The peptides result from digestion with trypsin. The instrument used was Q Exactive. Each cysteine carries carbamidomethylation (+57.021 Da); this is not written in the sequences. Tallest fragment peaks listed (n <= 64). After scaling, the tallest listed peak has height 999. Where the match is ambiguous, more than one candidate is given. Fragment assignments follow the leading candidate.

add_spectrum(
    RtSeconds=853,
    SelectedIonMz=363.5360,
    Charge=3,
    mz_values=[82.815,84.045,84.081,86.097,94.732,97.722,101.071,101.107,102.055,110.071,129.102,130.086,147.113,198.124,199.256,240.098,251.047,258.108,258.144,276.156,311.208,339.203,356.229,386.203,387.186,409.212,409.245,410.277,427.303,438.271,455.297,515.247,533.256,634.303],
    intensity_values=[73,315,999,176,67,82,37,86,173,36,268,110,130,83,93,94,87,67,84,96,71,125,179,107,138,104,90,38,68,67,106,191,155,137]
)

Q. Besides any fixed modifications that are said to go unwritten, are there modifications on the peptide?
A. No modifications to list.

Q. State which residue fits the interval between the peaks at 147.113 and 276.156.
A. The two peaks differ by 129.043; this matches glutamate (E), residue mass 129.043.

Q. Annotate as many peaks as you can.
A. E-H2O immonium at 84.05, K-NH3 immonium at 84.08, L/I immonium at 86.10, Q immonium at 101.07, a1 at 101.11, E immonium at 102.06, y1-H2O at 129.10, y1-NH3 at 130.09, y1 at 147.11, y2-H2O at 258.14, y2 at 276.16, b3-NH3 at 339.20, b3 at 356.23, y3-H2O at 386.20, y3-NH3 at 387.19, a4 at 427.30, b4-NH3 at 438.27, b4 at 455.30, y4-H2O at 515.25, y4 at 533.26, y5 at 634.30

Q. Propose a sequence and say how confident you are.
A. KLNVTEQEK (99%)

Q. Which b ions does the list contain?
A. b3 and b4.

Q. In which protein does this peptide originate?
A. Alpha-enolase (ENO1, P06733), residues 81 to 89.

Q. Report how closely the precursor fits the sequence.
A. That is an error of -1.1 ppm, since the calculated m/z is 363.5364.